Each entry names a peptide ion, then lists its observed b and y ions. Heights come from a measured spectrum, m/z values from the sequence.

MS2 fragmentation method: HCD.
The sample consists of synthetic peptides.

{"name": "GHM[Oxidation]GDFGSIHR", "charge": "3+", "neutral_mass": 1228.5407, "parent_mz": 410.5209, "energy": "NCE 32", "peaks": [[156.5926, 19, "y2++"], [175.1190, 60, "y1"], [195.0876, 75, "b2"], [213.1346, 13, "y3++"], [256.6506, 14, "y4++"], [257.5894, 4, "b5++"], [285.1613, 14, "y5++"], [312.1779, 100, "y2"], [331.1236, 2, "b6++"], [342.1230, 11, "b3"], [358.6956, 11, "y6++"], [359.6343, 2, "b7++"], [399.1445, 6, "b4"], [416.2090, 2, "y7++"], [425.2619, 49, "y3"], [444.7198, 4, "y8++"], [512.2939, 59, "y4"], [514.1714, 37, "b5"], [569.3154, 91, "y5"], [661.2399, 4, "b6"], [716.3839, 16, "y6"], [718.2614, 7, "b7"], [805.2933, 4, "b8"], [831.4108, 4, "y7"], [888.4323, 5, "y8"]]}

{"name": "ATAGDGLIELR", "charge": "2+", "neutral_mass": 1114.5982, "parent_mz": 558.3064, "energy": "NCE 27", "peaks": [[173.0921, 41, "b2"], [175.1190, 5, "y1"], [288.2030, 12, "y2"], [301.1506, 6, "b4"], [416.1776, 8, "b5"], [417.2456, 27, "y3"], [472.2640, 12, "y9++"], [522.7878, 9, "y10++"], [530.3297, 79, "y4"], [586.2831, 4, "b7"], [643.4138, 13, "y5"], [700.4352, 51, "y6"], [815.4622, 29, "y7"], [872.4836, 86, "y8"], [943.5208, 100, "y9"], [1044.5684, 2, "y10"]]}

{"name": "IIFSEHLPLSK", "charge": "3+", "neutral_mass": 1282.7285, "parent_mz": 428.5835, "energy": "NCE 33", "peaks": [[147.1128, 31, "y1"], [222.6445, 2, "y4++"], [227.1754, 20, "b2"], [234.1448, 57, "y2"], [347.2289, 8, "y3"], [347.7159, 24, "y6++"], [412.2372, 6, "y7++"], [444.2816, 100, "y4"], [455.7533, 34, "y8++"], [529.2875, 50, "y9++"], [557.3657, 24, "y5"], [585.8295, 6, "y10++"], [694.4246, 16, "y6"], [727.3774, 8, "b6"], [823.4672, 7, "y7"], [910.4993, 19, "y8"], [1057.5676, 4, "y9"]]}

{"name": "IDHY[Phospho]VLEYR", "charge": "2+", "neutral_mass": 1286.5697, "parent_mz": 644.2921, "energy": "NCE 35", "peaks": [[175.1190, 54, "y1"], [229.1183, 4, "b2"], [338.1823, 100, "y2"], [366.1772, 31, "b3"], [467.2249, 24, "y3"], [530.2366, 85, "y7++"], [580.3090, 37, "y4"], [587.7501, 42, "y8++"], [609.2068, 25, "b4"], [679.3774, 55, "y5"], [708.2753, 15, "b5"], [821.3593, 10, "b6"], [922.4070, 94, "y6"], [950.4019, 4, "b7"], [1059.4659, 13, "y7"], [1174.4929, 5, "y8"]]}

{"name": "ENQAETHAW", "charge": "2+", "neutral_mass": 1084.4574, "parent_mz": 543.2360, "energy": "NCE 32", "peaks": [[205.0972, 31, "y1"], [244.0928, 19, "b2"], [276.1343, 22, "y2"], [372.1514, 15, "b3"], [413.1932, 65, "y3"], [514.2408, 66, "y4"], [643.2834, 83, "y5"], [714.3206, 100, "y6"], [842.3792, 23, "y7"]]}